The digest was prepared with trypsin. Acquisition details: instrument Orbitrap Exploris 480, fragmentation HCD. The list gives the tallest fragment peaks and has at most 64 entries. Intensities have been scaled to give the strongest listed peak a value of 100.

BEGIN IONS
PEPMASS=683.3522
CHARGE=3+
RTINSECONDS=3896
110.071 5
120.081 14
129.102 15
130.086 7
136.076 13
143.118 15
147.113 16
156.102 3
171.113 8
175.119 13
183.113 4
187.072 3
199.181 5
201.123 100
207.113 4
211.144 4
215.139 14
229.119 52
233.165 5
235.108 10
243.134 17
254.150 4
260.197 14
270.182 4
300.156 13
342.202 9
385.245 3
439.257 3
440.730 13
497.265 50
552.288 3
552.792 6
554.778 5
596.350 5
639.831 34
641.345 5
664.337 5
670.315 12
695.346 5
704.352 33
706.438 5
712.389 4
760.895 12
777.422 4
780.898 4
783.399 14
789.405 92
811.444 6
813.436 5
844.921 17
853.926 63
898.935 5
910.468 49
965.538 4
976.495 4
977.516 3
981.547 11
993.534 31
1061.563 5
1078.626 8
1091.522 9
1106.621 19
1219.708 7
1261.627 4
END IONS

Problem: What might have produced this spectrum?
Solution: DILEGIEGIDYTANVNRR - almost certain

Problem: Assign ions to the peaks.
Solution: y1 = 175.119; y8++ = 497.265; y9++ = 554.778; y11++ = 639.831; y12++ = 704.352; y13++ = 760.895; y14++ = 789.405; y15++ = 853.926; y16++ = 910.468; b2 = 229.119; b3 = 342.202; b6 = 641.345; y6-NH3 = 712.389; y7-NH3 = 813.436; y8-NH3 = 976.495; y9-NH3 = 1091.522; y11-NH3 = 1261.627; y12-H2O++ = 695.346; y14-NH3++ = 780.898; y15-H2O++ = 844.921; a2 = 201.123; internal-GI-CO = 143.118; internal-GI = 171.113; internal-EG = 187.072; internal-LE-CO = 215.139; internal-LE = 243.134; internal-LEG = 300.156; imm(Y) = 136.076
Apparently also in the isolation window: VGILGLTNPNIPR [z=2] - b3 = 270.182; y5 = 596.350; y7 = 811.444; y9 = 981.547